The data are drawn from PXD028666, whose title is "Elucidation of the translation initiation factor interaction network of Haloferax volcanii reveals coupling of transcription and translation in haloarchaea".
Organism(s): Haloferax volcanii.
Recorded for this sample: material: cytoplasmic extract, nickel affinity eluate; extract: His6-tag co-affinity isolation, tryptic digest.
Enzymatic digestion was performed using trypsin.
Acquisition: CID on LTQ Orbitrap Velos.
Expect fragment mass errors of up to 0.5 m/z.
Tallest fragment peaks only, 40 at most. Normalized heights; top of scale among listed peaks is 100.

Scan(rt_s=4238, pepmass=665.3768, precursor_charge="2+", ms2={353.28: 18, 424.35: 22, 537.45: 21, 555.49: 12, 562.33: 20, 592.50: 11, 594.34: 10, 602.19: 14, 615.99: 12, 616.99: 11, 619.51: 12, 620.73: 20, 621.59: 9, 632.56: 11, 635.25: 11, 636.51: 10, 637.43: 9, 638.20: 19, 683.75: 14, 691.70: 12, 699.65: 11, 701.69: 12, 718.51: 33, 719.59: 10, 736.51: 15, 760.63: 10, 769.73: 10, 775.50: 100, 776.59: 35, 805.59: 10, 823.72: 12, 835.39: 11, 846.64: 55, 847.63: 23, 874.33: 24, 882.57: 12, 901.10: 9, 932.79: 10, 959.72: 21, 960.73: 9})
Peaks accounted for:
mz,ion
562.33,y5
718.51,y7 +GV
775.50,y8 +G
846.64,y9 +A
959.72,y10 +L
555.49,b6
882.57,b10
353.28,b4-H2O
537.45,b6-H2O
719.59,y7 M+1
776.59,y8 M+1
847.63,y9 M+1
960.73,y10 M+1
Best hit: ALSVLAGGVNSSVR
Certainty: 90%
Other possibilities: none close
Mods: none | Chemical formula: C56H100N18O19 | Calculated mass: 1328.7412 Da | Share of listed intensity explained: 52% | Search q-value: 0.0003 | Source protein: Glutamate-1-semialdehyde 2,1-aminomutase (hemL, A0A8T5BYR5) | Residues the ladder does not order: A1-V4, G8-V9, S11-R14